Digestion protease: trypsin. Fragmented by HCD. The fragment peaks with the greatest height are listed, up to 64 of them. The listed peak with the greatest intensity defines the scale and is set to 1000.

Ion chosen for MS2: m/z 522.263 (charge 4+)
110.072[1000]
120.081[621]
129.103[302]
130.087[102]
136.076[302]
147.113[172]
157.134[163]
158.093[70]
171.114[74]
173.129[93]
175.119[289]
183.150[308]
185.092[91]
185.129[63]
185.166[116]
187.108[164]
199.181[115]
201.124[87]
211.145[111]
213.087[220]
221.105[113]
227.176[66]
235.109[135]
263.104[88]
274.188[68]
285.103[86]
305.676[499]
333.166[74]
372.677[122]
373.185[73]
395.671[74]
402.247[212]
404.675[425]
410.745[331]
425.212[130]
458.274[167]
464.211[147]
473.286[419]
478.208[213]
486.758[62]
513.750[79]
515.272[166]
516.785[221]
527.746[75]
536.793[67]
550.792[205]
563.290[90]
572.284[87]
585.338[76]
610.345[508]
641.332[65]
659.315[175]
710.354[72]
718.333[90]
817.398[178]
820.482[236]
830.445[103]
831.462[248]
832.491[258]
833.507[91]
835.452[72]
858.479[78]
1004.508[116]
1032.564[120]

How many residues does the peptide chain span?
Residue count: 19.

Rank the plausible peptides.
M(+15.99)HTLGHDFVPDPIHAGGLR (confidence 0.99)

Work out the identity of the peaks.
immonium H 110.072 | immonium F 120.081 | y1-NH3 158.093 | int. LG 171.114 | y1 175.119 | int. PI-CO 183.150 | int. PD-CO 185.092 | int. PI 211.145 | int. PD 213.087 | b2-CH4SO 221.105 | int. DF-CO 235.109 | int. DF 263.104 | b2 285.103 | y6 2+ 305.676 | b7-H2O 2+ 395.671 | y4 402.247 | b7 2+ 404.675 | y8 2+ 410.745 | y5 473.286 | b8 2+ 478.208 | y10 2+ 516.785 | b9 2+ 527.746 | y6 610.345 | y8 820.482 | y10 1032.564

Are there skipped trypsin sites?
Count: 0.

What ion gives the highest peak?
The identity of the m/z 110.072 peak is immonium H: the immonium ion of histidine.

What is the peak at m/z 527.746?
The peak at m/z 527.746 is b9 2+: the first 9 residues (MHTLGHDFV), charge 2+.

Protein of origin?
tryptophan synthase (CFC21_110355, A0A9R1NDV8), residues 363 to 381; the same sequence is also encoded elsewhere (other genes: 2).